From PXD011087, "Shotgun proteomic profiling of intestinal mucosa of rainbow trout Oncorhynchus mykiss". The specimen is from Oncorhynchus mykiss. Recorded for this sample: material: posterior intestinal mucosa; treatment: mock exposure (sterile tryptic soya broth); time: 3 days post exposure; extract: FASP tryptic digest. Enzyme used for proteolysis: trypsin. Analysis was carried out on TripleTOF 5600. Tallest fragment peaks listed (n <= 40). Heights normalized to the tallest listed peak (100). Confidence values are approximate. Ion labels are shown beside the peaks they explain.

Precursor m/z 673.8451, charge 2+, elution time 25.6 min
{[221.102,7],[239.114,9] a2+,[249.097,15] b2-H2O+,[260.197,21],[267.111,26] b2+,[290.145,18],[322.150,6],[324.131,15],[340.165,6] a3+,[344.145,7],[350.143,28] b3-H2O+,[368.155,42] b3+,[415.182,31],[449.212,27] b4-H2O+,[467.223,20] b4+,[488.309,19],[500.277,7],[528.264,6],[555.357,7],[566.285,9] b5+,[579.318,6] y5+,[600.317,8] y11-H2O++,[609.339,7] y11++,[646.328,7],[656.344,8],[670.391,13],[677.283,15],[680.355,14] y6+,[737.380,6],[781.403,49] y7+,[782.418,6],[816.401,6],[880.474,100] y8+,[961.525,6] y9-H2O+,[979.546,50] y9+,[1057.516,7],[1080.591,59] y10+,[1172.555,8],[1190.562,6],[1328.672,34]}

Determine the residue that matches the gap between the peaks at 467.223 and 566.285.
The two peaks differ by 99.062; this matches valine (V), residue mass 99.068.

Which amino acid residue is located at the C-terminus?
Arginine [R].

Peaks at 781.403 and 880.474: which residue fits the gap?
The gap amounts to 99.071; the matching residue is valine (V) at residue mass 99.068.

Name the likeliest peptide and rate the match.
1. (ac)-SHTVVTTTTTTR - 0.99

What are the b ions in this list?
b2, b3, b4 and b5.

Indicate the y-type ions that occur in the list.
y5, y6, y7, y8, y9, y10 and y11.

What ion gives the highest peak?
What appears at m/z 880.474 is y8+, namely the last 8 residues (VTTTTTTR), charge 1+.

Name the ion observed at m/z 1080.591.
The annotation at m/z 1080.591 is y10+, which stands for the last 10 residues (TVVTTTTTTR), charge 1+.